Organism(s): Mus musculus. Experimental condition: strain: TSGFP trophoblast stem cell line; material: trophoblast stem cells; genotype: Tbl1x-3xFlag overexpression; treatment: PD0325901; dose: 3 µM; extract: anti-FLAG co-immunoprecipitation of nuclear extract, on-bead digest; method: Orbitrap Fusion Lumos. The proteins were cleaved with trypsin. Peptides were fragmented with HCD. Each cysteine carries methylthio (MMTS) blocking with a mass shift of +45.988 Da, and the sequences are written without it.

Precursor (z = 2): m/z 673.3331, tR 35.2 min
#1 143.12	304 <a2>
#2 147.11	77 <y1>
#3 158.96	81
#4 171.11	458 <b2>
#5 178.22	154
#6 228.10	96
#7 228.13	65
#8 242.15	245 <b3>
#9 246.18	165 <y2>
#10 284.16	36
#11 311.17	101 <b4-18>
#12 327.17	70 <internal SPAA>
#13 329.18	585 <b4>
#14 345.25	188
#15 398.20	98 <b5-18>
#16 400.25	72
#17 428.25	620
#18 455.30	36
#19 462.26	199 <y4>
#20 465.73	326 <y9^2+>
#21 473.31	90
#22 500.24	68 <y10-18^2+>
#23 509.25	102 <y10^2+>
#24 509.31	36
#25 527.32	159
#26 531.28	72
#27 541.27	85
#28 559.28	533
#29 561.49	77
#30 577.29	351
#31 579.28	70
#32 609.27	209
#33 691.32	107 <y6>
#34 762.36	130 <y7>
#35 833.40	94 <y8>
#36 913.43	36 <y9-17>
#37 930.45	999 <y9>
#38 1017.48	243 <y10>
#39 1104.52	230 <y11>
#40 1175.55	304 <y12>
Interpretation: AVASSPAANN(+0.98)SEVK
Probability correct: 75%
Other possibilities: AVASSPAAN(+0.98)NSEVK [20%]
Positional isomers that this scan does not fully resolve.
Protein: Calmodulin-regulated spectrin-associated protein 3 (Camsap3, Q80VC9)
Taxon: Mus musculus
Precursor neutral mass: 1344.652 Da